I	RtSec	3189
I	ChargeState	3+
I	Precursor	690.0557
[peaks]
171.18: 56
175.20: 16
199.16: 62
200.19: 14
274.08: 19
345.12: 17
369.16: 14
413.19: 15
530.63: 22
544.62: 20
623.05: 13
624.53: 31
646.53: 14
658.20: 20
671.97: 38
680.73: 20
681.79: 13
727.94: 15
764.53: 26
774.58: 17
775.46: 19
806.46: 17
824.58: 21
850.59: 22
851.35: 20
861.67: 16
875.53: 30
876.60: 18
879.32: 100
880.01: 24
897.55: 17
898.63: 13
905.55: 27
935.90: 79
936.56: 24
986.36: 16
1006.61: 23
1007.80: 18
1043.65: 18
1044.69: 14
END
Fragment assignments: y18++ 879.32, y19++ 935.90, b2 199.16, a2 171.18, y13++ 671.97, y15++ 764.53, y17++ 850.59, y10 1043.65, y1 175.20, y9 986.36, y10 isotope 1044.69, b4 369.16
Peptide: VVIGGDGQVSLGQTIVKGNAR
Match confidence: 0.90
Other possibilities: -
Mods: none | Formula: C88H154N28O29 | Calculated monoisotopic mass: 2067.1437 Da | Backbone bonds with an ion: 8 of 20 | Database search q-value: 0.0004 | Residues whose order the peaks leave open: G5-D6, G7-Q8, V9-L11, Q13-A20

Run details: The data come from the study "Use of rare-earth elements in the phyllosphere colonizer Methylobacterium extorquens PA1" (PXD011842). The sample comes from Methylorubrum extorquens PA1. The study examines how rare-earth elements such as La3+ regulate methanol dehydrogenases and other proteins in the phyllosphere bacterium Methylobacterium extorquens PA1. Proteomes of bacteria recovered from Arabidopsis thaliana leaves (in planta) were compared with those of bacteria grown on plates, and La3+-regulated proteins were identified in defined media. The proteins underwent trypsin digestion. Recorded with HCD fragmentation (instrument: Orbitrap Fusion). Fragments were measured at unit resolution, so match them within 0.5 m/z.